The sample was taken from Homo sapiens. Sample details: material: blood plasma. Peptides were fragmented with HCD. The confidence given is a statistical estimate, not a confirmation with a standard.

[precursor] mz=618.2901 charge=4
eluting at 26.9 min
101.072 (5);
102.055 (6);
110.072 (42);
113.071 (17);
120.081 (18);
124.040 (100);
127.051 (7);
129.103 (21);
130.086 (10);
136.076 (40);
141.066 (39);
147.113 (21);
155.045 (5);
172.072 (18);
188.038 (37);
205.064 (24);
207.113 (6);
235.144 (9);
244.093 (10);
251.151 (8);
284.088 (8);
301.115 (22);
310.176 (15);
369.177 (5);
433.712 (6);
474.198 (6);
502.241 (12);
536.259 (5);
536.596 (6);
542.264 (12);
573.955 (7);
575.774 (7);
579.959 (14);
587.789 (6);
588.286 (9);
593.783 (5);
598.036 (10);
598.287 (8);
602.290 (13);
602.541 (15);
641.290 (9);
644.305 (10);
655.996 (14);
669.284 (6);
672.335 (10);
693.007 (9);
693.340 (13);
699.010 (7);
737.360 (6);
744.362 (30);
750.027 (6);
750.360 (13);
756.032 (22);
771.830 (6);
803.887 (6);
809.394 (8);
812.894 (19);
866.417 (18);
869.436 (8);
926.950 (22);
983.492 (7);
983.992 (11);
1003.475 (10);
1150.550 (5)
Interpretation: GM[Oxidation]GNEIDLHTVHFHGHSFQYK
Match probability: 99%
Modified residues: oxidation on M2 | Chemical formula: C110H156N32O32S | Theoretical neutral mass: 2469.1284 Da | Precursor error: +1.2 ppm | Backbone bonds with an ion: 15 of 20 | Protein: Ceruloplasmin (CP, P00450) | Residues: 986-1006 | Species: Homo sapiens | Measured neutral mass: 2469.131 Da | Residues whose order the peaks leave open: G1-M2, G3-N4, T10-V11, S17-Q19
Fragment annotation: 147.11 is y1, 310.18 is y2, 672.34 is y5, 809.39 is y6, 866.42 is y7, 433.71 is y7^2, 1003.48 is y8, 502.24 is y8^2, 1150.55 is y9, 575.77 is y9^2, 644.31 is y10^2, 744.36 is y12^2, 812.89 is y13^2, 542.26 is y13^3, 869.44 is y14^2, 579.96 is y14^3, 926.95 is y15^2, 983.49 is y16^2, 656.00 is y16^3, 699.01 is y17^3, 756.03 is y19^3, 205.06 is b2, 129.10 is y1-H2O, 130.09 is y1-NH3, 803.89 is y13-H2O^2, 141.07 is b2-CH4SO, 669.28 is b7-CH4SO, 602.29 is parent-CH4SO^4, 172.07 is int(GN), 244.09 is int(NE), 251.15 is int(LH), 301.12 is int(GNE), 101.07 is imm. Q, 102.06 is imm. E, 110.07 is imm. H, 120.08 is imm. F, 136.08 is imm. Y, 602.54 is parent-CH4SO^4 isotope, 983.99 is y16^2 isotope